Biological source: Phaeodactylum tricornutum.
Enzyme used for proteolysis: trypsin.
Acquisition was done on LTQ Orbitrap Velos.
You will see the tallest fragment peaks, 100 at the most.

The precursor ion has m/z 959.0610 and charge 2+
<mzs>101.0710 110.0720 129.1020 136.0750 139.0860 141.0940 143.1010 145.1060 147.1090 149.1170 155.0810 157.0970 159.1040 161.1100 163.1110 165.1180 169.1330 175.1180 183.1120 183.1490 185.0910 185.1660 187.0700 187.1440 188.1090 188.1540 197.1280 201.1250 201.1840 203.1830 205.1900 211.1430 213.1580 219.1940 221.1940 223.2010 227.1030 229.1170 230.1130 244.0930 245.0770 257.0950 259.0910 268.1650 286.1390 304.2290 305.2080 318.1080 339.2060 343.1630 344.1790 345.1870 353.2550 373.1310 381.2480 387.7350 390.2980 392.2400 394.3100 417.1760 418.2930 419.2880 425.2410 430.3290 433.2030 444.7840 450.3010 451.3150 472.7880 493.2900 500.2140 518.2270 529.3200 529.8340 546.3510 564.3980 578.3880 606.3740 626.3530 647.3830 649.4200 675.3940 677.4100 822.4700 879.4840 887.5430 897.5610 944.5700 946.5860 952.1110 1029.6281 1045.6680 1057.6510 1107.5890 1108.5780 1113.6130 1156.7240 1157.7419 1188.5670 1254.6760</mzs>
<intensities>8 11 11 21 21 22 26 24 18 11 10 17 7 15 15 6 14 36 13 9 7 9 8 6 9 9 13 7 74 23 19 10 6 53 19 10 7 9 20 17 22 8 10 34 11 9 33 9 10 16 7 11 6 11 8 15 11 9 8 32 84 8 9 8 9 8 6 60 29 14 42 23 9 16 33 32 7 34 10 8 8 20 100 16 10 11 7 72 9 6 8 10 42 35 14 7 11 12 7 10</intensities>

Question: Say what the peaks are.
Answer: 451.32: y1, 564.40: y2, 418.29: b1, 546.35: b2, 675.39: b3, 822.47: b4, 879.48: b5, 1107.59: b7, 529.32: b2-NH3, 390.30: a1, 101.07: immonium Q, 305.21: tag ion

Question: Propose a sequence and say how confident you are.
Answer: [iTRAQ8plex]-LQEFGLDFVLK[iTRAQ8plex]
Certainty: secure, 99%
Other possibilities: nothing close

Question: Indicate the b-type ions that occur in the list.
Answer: b1, b2, b3, b4, b5 and b7.

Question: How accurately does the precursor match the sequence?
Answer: Theoretical m/z 959.0689; mass error -8.2 ppm.